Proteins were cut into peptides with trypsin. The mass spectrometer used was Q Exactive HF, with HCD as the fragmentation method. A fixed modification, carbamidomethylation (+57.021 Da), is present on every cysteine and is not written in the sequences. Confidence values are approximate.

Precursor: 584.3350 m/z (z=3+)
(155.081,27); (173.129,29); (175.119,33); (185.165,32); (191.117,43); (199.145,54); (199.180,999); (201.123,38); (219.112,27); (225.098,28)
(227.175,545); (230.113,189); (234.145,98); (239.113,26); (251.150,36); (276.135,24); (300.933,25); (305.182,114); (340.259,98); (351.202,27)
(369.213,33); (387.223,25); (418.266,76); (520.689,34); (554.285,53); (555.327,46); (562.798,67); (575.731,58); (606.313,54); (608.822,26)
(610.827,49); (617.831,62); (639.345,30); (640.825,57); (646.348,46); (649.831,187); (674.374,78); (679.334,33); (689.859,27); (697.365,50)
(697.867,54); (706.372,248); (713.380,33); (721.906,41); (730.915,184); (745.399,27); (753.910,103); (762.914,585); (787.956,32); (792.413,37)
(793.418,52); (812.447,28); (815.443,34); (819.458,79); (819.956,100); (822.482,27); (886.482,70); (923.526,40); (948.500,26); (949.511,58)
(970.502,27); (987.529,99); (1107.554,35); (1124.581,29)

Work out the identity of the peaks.
y2 +SK (234.145), y3 +A (305.182), y4 +L (418.266), y5 +H (555.327), y7 +M[+15.9949]L (815.443), y8 +A (886.482), y9 +T (987.529), y10 +H (1124.581), y10 2+ (562.798), y11 2+ +S (606.313), y12 2+ +S (649.831), y13 2+ +L (706.372), y14 2+ +L (762.914), y15 2+ +I (819.458), b2 +II (227.175), b3 +L (340.259), y4-NH3 2+ (201.123), y8-CH4SO (822.482), y9-CH4SO (923.526), y9-NH3 (970.502), y10-NH3 (1107.554), y10-NH3 2+ (554.285), y12-CH4SO 2+ (617.831), y12-H2O 2+ (640.825), y13-CH4SO 2+ (674.374), y13-H2O 2+ (697.365), y14-CH4SO 2+ (730.915), y14-H2O 2+ (753.910), a2 (199.180), internal-SH (225.098), internal-HT (239.113), internal-LH (251.150), y13-H2O 2+ 13C (697.867), y15 2+ 13C (819.956)

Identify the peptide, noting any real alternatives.
IILLSSHTAM[+15.9949]LHLASK
Chance of being right: 99%
Other contenders: none

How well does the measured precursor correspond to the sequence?
The expected m/z is 584.3343, making the error +1.2 ppm.

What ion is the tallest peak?
Identity of m/z 199.180: a2 - the first 2 residues (II), charge 1+, minus CO.